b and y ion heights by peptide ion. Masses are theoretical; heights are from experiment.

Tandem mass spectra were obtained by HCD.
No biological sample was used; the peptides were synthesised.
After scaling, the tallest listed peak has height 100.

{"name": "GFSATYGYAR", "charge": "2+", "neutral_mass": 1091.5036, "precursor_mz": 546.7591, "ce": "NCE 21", "masses": [175.119, 205.097, 246.156, 292.129, 315.156, 363.166, 365.680, 409.219, 444.714, 464.214, 466.241, 518.248, 627.277, 629.304, 684.299, 730.352, 801.389, 847.362, 888.421, 918.399], "heights": [6, 74, 12, 43, 1, 15, 11, 13, 28, 24, 86, 5, 9, 90, 2, 100, 44, 1, 95, 1], "annotation": ["y1", "b2", "y2", "b3", "y5^2+", "b4", "y6^2+", "y3", "y8^2+", "b5", "y4", "y9^2+", "b6", "y5", "b7", "y6", "y7", "b8", "y8", "b9"]}

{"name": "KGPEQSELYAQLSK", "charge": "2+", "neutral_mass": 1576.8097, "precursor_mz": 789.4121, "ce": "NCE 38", "masses": [147.113, 186.124, 234.145, 283.176, 347.229, 378.680, 435.222, 475.287, 516.753, 540.278, 546.325, 552.272, 627.310, 672.843, 696.854, 709.388, 725.365, 756.352, 822.472, 869.436, 951.515, 1032.500, 1038.547, 1103.537, 1166.605, 1231.595, 1295.648, 1344.679, 1392.701, 1431.711, 1449.722], "heights": [41, 4, 100, 1, 43, 3, 5, 14, 5, 10, 26, 4, 6, 1, 4, 20, 2, 33, 11, 84, 7, 45, 17, 39, 6, 25, 5, 4, 2, 2, 5], "annotation": ["y1", "b2", "y2", "b3", "y3", "b7^2+", "b8^2+", "y4", "b9^2+", "b5", "y5", "b10^2+", "b6", "b12^2+", "y12^2+", "y6", "y13^2+", "b7", "y7", "b8", "y8", "b9", "y9", "b10", "y10", "b11", "y11", "b12", "y12", "b13", "y13"]}

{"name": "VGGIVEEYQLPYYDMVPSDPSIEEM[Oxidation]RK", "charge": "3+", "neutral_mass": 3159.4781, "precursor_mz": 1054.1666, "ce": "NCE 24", "masses": [157.097, 214.119, 327.203, 411.213, 426.271, 503.255, 555.314, 560.769, 579.292, 652.811, 684.356, 702.345, 708.334, 767.866, 825.379, 847.420, 906.911, 975.478, 1005.503, 1036.969, 1088.562, 1093.511, 1157.540, 1207.562, 1239.072, 1303.593, 1304.615, 1348.678, 1368.114, 1403.683, 1417.649, 1626.769, 1757.809, 1856.878], "heights": [2, 13, 41, 2, 21, 45, 9, 2, 4, 100, 14, 6, 4, 3, 3, 9, 2, 14, 42, 87, 41, 33, 19, 5, 33, 20, 66, 3, 45, 4, 33, 4, 3, 4], "annotation": ["b2", "b3", "b4", "y6^2+", "b5", "y8^2+", "b6", "y9^2+", "y4", "y11^2+", "b7", "y12^2+", "y5", "y13^2+", "y14^2+", "b8", "y15^2+", "b9", "y8", "y17^2+", "b10", "y18^2+", "y19^2+", "y10", "y20^2+", "y21^2+", "y11", "b12", "y22^2+", "y12", "y23^2+", "b14", "b15", "b16"]}

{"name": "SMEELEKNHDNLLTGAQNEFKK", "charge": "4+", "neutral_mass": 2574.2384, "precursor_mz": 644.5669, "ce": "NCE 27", "masses": [147.113, 219.080, 275.208, 333.184, 348.122, 397.214, 422.276, 432.732, 461.243, 477.165, 511.767, 538.946, 551.319, 552.263, 568.309, 571.270, 576.960, 594.949, 607.261, 619.659, 624.851, 662.673, 664.283, 665.362, 681.872, 700.367, 718.664, 720.825, 739.386, 743.382, 777.367, 786.396, 793.420, 827.891, 830.076, 847.387, 856.401, 864.457, 864.937, 891.920, 921.479, 1022.527, 1077.492], "heights": [12, 36, 5, 6, 14, 6, 10, 6, 10, 6, 16, 3, 7, 3, 5, 3, 4, 2, 9, 7, 4, 12, 9, 23, 8, 28, 3, 29, 9, 29, 16, 100, 14, 5, 3, 7, 18, 5, 3, 10, 15, 22, 3], "annotation": ["y1", "b2", "y2", "y5^2+", "b3", "y6^2+", "y3", "y7^2+", "y8^2+", "b4", "y9^2+", "y14^3+", "y4", "b14^3+", "y10^2+", "b15^3+", "y15^3+", "b16^3+", "b10^2+", "y16^3+", "y11^2+", "y17^3+", "b11^2+", "y5", "y12^2+", "y18^3+", "b19^3+", "b12^2+", "y13^2+", "y19^3+", "b13^2+", "y20^3+", "y6", "b14^2+", "y21^3+", "b7", "b15^2+", "y7", "y15^2+", "b16^2+", "y8", "y9", "b19^2+"]}